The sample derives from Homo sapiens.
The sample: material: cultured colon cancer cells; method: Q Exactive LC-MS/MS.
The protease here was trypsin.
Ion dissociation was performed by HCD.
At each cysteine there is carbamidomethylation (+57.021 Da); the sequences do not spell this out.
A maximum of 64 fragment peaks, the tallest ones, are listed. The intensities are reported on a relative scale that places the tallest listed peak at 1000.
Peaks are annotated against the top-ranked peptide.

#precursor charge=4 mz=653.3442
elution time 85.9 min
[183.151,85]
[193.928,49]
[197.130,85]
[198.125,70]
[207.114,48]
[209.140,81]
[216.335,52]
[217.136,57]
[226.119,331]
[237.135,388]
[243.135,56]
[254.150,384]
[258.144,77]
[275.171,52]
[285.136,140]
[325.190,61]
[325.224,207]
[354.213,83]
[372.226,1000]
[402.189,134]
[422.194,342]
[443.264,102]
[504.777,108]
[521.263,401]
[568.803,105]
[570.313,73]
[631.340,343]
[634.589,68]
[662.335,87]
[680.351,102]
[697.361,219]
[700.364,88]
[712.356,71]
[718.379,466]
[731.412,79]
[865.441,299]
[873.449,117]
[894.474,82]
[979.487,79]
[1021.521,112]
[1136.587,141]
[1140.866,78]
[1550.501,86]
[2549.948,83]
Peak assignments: {"int VP": 197.130, "int PQ-CO": 198.125, "int HV-CO": 209.140, "int PQ": 226.119, "int HV": 237.135, "int LE": 243.135, "int PVG": 254.150, "y2-NH3": 258.144, "y2": 275.171, "b2": 285.136, "int APVG": 325.190, "y3-H2O": 354.213, "y3": 372.226, "b3": 422.194, "y4": 443.264, "b4": 521.263, "b9++": 568.803, "y6": 631.340, "b11++": 697.361, "y7-H2O": 700.364, "y7": 718.379, "b6": 731.412, "y8": 865.441, "b15++": 873.449, "b7": 894.474, "y10": 1021.521, "b9": 1136.587}
Proposed peptides:
#1 FHHVPLYLEWAPVGVFSSTAPQK, very high, 99%
Formula: C126H180N30O31
Calculated mass: 2609.3431 Da
Share of listed intensity explained: 80%
Backbone bonds with an ion: 14 of 22
Source protein: Probable RNA-binding protein 19 (RBM19, Q9Y4C8)
Protein positions: 647-669
Protein's organism: Homo sapiens
Order not shown by the fragments: F1-H2, P5-L6, L8-E9, W10-A11, P12-V13, G14-V15, S18-T19, Q22-K23